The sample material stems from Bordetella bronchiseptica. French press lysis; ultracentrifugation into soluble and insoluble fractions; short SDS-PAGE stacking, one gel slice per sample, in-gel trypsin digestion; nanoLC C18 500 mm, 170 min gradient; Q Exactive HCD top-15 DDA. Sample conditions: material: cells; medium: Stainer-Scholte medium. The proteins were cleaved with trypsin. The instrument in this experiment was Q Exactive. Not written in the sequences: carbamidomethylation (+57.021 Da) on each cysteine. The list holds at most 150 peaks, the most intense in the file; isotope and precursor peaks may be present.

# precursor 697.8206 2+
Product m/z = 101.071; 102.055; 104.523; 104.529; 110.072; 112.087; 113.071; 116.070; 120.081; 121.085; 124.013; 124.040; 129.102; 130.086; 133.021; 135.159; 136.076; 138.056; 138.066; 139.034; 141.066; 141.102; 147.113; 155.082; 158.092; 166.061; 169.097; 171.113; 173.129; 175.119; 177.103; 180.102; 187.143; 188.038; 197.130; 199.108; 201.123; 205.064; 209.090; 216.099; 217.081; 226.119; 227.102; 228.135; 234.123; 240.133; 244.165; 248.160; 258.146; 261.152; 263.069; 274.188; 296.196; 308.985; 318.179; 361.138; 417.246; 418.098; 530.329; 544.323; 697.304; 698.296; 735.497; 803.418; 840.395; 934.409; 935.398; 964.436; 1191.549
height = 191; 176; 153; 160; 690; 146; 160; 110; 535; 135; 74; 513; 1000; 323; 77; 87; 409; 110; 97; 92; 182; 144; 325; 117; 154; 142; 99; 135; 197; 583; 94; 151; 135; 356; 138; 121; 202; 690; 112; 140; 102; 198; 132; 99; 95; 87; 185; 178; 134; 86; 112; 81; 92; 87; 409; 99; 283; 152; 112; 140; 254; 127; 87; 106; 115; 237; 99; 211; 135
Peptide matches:
1. VTLM(+15.99)DCDAQAVR, 90%
Chemical formula: C55H95N17O21S2; Theoretical neutral mass: 1393.6330 Da; Precursor mass error: -4.5 ppm; Share of listed intensity explained: 15%; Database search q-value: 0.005; Species: Bordetella bronchiseptica
Annotated peaks: 175.119: y1 | 274.188: y2 | 544.323: y5 | 934.409: y8 | 201.123: b2 | 158.092: y1-NH3 | 296.196: b3-H2O | 173.129: a2 | 101.071: Imm-Q | 112.087: Imm-R-NH3